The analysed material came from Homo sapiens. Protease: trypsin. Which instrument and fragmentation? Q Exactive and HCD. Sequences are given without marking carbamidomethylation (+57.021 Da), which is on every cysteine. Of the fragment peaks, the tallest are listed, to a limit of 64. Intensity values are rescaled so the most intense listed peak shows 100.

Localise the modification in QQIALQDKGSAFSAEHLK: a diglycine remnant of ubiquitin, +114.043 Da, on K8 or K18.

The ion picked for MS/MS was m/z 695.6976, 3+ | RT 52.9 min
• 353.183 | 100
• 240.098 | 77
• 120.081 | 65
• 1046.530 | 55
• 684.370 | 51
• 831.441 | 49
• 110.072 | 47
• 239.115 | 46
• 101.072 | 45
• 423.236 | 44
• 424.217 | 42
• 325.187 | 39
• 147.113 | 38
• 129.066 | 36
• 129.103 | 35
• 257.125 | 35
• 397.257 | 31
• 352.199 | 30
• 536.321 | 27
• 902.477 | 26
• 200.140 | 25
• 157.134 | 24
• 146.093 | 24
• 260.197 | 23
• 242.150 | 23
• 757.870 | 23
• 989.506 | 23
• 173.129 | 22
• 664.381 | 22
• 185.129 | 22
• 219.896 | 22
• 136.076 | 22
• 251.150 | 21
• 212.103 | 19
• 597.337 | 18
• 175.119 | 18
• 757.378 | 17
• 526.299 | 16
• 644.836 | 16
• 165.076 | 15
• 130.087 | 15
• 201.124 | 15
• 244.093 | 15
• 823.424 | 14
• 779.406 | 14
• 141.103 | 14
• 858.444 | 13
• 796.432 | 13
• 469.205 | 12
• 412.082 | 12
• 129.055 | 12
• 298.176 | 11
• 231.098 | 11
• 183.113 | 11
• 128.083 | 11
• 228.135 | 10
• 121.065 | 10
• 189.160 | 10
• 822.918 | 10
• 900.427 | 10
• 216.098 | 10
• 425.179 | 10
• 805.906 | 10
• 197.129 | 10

The ions y6 at 684.370, y7 at 831.441 and y10 at 1046.530 fit K8 and not K18. It sits on K8: QQIALQDK(gg)GSAFSAEHLK.

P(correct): 99%
What each peak is:
- a1, 101.072
- immonium H, 110.072
- immonium F, 120.081
- y1-H2O, 129.103
- y1-NH3, 130.087
- y1, 147.113
- IA-CO internal, 157.134
- IA internal, 185.129
- GSA internal, 216.098
- b2-H2O, 239.115
- b2-NH3, 240.098
- QI internal, 242.150
- QD internal, 244.093
- HL internal, 251.150
- b2, 257.125
- y2, 260.197
- b3-H2O, 352.199
- b3-NH3, 353.183
- y3, 397.257
- b4-H2O, 423.236
- b4-NH3, 424.217
- SAEH internal, 425.179
- y4, 526.299
- b5-H2O, 536.321
- y5, 597.337
- y11(2+), 644.836
- b6-H2O, 664.381
- y6, 684.370
- y13-H2O(2+), 757.378
- y13-NH3(2+), 757.870
- b7-H2O, 779.406
- y14(2+), 822.918
- y14(2+) M+1, 823.424
- y7, 831.441
- y15(2+), 858.444
- y8, 902.477
- y9, 989.506
- y10, 1046.530